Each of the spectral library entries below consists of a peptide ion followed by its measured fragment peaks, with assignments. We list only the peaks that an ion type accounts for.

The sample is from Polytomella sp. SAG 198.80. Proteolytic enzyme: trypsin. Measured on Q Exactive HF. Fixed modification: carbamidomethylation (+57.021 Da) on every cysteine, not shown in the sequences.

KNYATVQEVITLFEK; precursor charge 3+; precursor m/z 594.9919
[
101.071: 3 <Q immonium>
102.056: 3 <E immonium>
120.081: 41 <F immonium>
129.103: 21 <y1-H2O+>
130.086: 6 <y1-NH3+>
136.076: 29 <Y immonium>
147.113: 12 <y1+>
578.295: 44 <b5+>
637.353: 98 <y5+>
677.367: 41 <b6+>
750.439: 100 <y6+>
805.418: 39 <b7+>
934.447: 53 <b8+>
]
Confidence: high

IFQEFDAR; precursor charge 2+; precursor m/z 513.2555
[
120.081: 15 <F immonium>
158.092: 2 <y1-NH3+>
175.119: 17 <y1+>
233.165: 15 <a2+>
246.156: 33 <y2+>
261.159: 3 <b2+>
276.134: 3 <internal FQ>
361.184: 7 <y3+>
374.174: 7 <y6-H2O++>
405.174: 2 <internal FQE>
508.251: 16 <y4+>
619.278: 4 <y5-H2O+>
637.293: 54 <y5+>
748.325: 52 <y6-NH3+>
765.352: 88 <y6+>
912.423: 100 <y7+>
]
Confidence: high

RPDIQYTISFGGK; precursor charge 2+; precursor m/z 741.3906
[
120.081: 5 <F immonium>
129.102: 7 <y1-H2O+>
147.113: 5 <y1+>
204.134: 10 <y2+>
254.160: 4 <b2+>
261.156: 25 <y3+>
369.187: 17 <b3+>
408.224: 24 <y4+>
428.719: 9 <b7-H2O++>
437.724: 7 <b7++>
482.274: 7 <b4+>
495.256: 35 <y5+>
528.778: 6 <b9-H2O++>
606.306: 6 <y11-NH3++>
608.341: 12 <y6+>
610.331: 22 <b5+>
709.385: 9 <y7+>
732.379: 29 <parent-H2O++>
745.398: 11 <a6+>
756.370: 4 <b6-NH3+>
773.393: 35 <b6+>
846.441: 13 <a7+>
856.425: 32 <b7-H2O+>
872.444: 11 <y8+>
874.441: 70 <b7+>
959.531: 59 <a8+>
987.526: 43 <b8+>
1046.567: 31 <a9+>
1056.547: 60 <b9-H2O+>
1074.556: 81 <b9+>
1113.589: 9 <y10+>
1193.630: 100 <a10+>
1221.621: 36 <b10+>
1250.653: 38 <a11+>
1278.645: 68 <b11+>
1307.665: 26 <y12-H2O+>
1335.667: 76 <b12+>
]
Confidence: high

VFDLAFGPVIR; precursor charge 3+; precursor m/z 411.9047
[
120.081: 37 <F immonium>
127.086: 4 <internal GP-CO>
155.082: 4 <internal GP>
169.133: 5 <internal PV-CO>
175.119: 11 <y1+>
197.128: 3 <internal PV>
201.124: 7 <internal DL-CO>
219.149: 6 <a2+>
229.118: 6 <internal DL>
242.666: 17 <y4++>
247.144: 4 <b2+>
254.149: 6 <internal GPV>
263.103: 5 <internal FD>
271.174: 7 <y5++>
288.203: 18 <y2+>
300.154: 14 <internal DLA>
362.171: 34 <b3+>
376.185: 12 <internal FDL>
387.270: 46 <y3+>
447.221: 13 <internal FDLA>
484.322: 68 <y4+>
541.344: 100 <y5+>
688.411: 47 <y6+>
759.450: 31 <y7+>
]
Confidence: high

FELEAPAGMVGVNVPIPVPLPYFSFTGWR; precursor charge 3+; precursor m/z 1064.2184
[
183.149: 2 <internal PI-CO>
211.144: 2 <internal PI>
277.119: 2 <b2+>
357.160: 1 <internal PAGM>
407.263: 1 <internal VPIP>
456.227: 2 <internal PAGMV>
513.249: 1 <internal PAGMVG>
519.251: 1 <b4+>
580.779: 9 <y9++>
590.283: 1 <b5+>
666.341: 1 <y5+>
753.360: 4 <y6+>
900.431: 13 <y7+>
946.428: 7 <b9+>
1045.509: 6 <b10+>
1102.533: 5 <b11+>
1160.547: 62 <y9+>
1201.584: 2 <b12+>
1273.639: 4 <y10+>
1370.687: 100 <y11+>
1414.695: 9 <b14+>
1566.807: 96 <y13+>
1776.935: 52 <y15+>
]
Confidence: high